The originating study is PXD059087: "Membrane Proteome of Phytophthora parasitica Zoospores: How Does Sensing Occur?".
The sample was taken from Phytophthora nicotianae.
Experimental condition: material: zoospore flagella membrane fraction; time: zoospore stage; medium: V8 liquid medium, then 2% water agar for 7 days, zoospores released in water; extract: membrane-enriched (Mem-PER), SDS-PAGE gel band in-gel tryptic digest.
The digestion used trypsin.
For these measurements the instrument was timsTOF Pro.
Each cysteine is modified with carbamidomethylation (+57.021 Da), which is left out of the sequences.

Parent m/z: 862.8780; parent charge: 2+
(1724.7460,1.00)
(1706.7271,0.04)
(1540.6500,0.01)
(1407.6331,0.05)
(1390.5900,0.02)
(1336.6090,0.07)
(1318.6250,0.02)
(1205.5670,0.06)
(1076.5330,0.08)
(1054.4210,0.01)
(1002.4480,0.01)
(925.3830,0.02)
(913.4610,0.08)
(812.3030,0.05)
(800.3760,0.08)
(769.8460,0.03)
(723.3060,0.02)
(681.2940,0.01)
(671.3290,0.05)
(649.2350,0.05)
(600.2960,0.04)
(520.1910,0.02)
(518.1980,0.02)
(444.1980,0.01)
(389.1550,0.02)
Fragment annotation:
600.2960 y6
671.3290 y7 +A
800.3760 y8 +E
913.4610 y9 +L
1076.5330 y10 +Y
1205.5670 y11 +E
1336.6090 y12 +M
1407.6331 y13 +A
769.8460 y14^2 +M
389.1550 b4
520.1910 b5 +M
649.2350 b6 +E
812.3030 b7 +Y
925.3830 b8 +L
1054.4210 b9 +E
1390.5900 b13
1724.7460 prec
Top hit: ADMAMEYLEAGHAMGK
Chance of being right: 0.99
Modifications: none
Calculated monoisotopic mass: 1723.7368 Da
Precursor mass error: +2.7 ppm
Share of listed intensity explained: 92%
Bond coverage: 10 of 15
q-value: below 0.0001
Precursor neutral mass: 1723.741 Da
Order not shown by the fragments: A1-D2, G11-A13, M14-K16